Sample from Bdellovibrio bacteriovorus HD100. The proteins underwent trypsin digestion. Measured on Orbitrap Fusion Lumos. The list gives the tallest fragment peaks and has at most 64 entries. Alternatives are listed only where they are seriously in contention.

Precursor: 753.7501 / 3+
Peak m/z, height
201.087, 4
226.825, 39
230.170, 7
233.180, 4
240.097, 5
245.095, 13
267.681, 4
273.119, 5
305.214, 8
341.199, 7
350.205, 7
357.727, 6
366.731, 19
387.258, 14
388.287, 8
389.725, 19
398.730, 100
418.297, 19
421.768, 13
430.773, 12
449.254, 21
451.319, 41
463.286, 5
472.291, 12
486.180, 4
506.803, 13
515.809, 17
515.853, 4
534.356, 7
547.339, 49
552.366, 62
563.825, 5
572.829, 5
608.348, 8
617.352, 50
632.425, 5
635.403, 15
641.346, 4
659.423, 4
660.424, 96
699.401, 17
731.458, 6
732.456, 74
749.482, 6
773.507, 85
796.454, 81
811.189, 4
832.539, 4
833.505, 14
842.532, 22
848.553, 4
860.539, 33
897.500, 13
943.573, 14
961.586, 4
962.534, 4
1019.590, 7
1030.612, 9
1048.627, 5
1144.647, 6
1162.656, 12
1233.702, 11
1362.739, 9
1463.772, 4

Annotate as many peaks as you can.
ion	m/z
y1	451.319
y2	552.366
y3	699.401
y3 2+	350.205
y4	796.454
y4 2+	398.730
y5	897.500
y5 2+	449.254
b1	418.297
b2	547.339
b3	660.424
b4	773.507
b5	860.539
b6	961.586
b7	1048.627
b8	1162.656
b9	1233.702
b10	1362.739
y2-H2O	534.356
y2-H2O 2+	267.681
y3-CH4SO	635.403
y3-H2O 2+	341.199
y4-CH4SO	732.456
y4-CH4SO 2+	366.731
y4-H2O 2+	389.725
y5-CH4SO	833.505
b5-H2O	842.532
b6-H2O	943.573
b7-H2O	1030.612
b8-H2O	1144.647
a3	632.425
a5	832.539
internal AE	201.087
internal PM[Oxidation]	245.095
internal SNA	273.119
intact tag	305.214

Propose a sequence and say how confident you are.
#1 [TMTpro]-LEILSTSNAETPM[Oxidation]TK[TMTpro] (99%)

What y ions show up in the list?
y1, y2, y3, y4 and y5.

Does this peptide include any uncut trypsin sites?
No.